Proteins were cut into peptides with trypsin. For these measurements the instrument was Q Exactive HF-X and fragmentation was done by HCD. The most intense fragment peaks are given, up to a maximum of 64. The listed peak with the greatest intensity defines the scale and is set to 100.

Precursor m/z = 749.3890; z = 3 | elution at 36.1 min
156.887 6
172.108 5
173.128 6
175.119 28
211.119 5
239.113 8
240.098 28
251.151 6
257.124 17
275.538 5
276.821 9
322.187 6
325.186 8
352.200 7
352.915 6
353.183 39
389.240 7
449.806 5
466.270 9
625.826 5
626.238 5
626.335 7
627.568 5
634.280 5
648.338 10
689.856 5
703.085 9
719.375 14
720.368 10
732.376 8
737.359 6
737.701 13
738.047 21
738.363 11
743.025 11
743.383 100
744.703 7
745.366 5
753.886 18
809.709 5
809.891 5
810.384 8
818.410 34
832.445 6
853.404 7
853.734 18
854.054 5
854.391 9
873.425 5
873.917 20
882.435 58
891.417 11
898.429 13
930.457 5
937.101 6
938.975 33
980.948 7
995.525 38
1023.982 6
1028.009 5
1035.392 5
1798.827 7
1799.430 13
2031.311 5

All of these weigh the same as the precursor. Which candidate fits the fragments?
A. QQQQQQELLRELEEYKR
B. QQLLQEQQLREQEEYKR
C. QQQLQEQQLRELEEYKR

Option B.

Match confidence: 0.99
What each peak is:
175.119  y1
239.113  b2-H2O
240.098  b2-NH3
257.124  b2
352.200  b3-H2O
353.183  b3-NH3
466.270  y3
625.826  y9++
689.856  y10++
743.383  p-H2O+++
745.366  y11-NH3++
753.886  y11++
809.891  y12-NH3++
818.410  y12++
873.425  y13-H2O++
873.917  y13-NH3++
882.435  y13++
930.457  y14-NH3++
938.975  y14++
995.525  y15++
1028.009  b16-NH3++